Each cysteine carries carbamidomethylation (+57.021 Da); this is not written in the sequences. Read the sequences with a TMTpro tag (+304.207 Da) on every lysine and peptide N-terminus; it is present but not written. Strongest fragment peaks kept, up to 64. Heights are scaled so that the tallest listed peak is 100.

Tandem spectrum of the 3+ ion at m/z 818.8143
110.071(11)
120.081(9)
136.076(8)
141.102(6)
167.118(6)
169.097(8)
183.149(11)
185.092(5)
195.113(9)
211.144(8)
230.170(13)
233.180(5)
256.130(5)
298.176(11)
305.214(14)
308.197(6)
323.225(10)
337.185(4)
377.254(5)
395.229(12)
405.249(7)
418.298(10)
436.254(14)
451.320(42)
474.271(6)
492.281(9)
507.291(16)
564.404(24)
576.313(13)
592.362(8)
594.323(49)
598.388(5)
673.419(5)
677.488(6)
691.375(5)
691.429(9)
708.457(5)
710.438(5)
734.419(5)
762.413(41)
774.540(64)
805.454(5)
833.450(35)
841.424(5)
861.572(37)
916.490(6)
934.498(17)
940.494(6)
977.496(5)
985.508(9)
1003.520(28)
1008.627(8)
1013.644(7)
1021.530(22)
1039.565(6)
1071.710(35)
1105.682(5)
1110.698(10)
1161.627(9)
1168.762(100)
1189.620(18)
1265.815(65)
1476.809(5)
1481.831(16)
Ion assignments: y1 451.320 | y2 564.404 | y3 677.488 | y4 774.540 | y5 861.572 | y7 1071.710 | y8 1168.762 | y9 1265.815 | b1 436.254 | b2 507.291 | b3 594.323 | b4 691.375 | b5 762.413 | b6 833.450 | b7 934.498 | b8 1021.530 | b10 1189.620 | y11-H2O(2+) 708.457 | b3-H2O 576.313 | b7-H2O 916.490 | b8-H2O 1003.520 | a5 734.419 | a6 805.454 | a10 1161.627 | internal PA-CO 141.102 | internal PP-CO 167.118 | internal PA 169.097 | internal PI-CO 183.149 | internal SP 185.092 | internal PP 195.113 | internal PI 211.144 | internal ASP 256.130 | internal PIS 298.176 | internal PPI 308.197 | internal PPIS 395.229 | internal PPPI 405.249 | internal PPPIS 492.281 | cleaved tag 305.214
Possible peptides:
1. MASPAATSPAPPPISPIIK	firm, 99%
Modifications: only the fixed ones
Formula: C100[13C]14H190N22[15N]4O30S
Cleavages seen: 16 of 18
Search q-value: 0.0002
Protein: Cdc42 effector protein 1 (Cdc42ep1, A1A5P0)
Taxon: Rattus norvegicus
Order taken from the database: P9-A10, P13-I14

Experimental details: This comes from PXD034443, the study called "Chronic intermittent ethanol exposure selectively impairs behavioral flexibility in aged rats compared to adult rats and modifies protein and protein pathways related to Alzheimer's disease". Sample organism: Rattus norvegicus. Protease used: trypsin. Measured on Q Exactive HF.